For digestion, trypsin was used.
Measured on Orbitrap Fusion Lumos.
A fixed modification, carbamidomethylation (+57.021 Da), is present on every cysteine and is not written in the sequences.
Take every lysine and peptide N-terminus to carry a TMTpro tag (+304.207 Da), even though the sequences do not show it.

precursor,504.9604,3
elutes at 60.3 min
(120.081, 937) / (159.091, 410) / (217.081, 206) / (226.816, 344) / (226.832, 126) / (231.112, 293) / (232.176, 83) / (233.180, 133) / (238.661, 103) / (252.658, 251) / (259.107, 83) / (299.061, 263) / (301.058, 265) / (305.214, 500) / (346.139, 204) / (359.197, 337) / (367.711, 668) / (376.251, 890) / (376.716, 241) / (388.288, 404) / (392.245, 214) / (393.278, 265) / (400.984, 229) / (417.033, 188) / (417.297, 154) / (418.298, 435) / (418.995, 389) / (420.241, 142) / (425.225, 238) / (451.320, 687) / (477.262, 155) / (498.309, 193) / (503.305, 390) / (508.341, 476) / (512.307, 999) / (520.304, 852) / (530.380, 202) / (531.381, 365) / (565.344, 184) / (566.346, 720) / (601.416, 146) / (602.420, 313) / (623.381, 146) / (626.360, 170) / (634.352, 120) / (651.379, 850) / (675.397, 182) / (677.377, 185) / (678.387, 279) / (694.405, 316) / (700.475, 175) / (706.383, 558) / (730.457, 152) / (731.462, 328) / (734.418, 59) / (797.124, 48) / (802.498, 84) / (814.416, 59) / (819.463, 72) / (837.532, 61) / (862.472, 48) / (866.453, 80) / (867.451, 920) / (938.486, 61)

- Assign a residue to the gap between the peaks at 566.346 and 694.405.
  Here the gap is 128.059, a match for glutamine (Q) with its residue mass of 128.059.

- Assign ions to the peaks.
  451.320 is y1, 566.346 is y2, 694.405 is y3, 392.245 is b1, 520.304 is b2, 706.383 is b3, 819.463 is b4, 677.377 is y3-NH3, 678.387 is a3, 159.091 is W immonium, 305.214 is cleaved tag

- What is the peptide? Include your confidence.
  SQWLQDK
Conf.: 0.98

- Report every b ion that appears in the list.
  b1, b2, b3 and b4.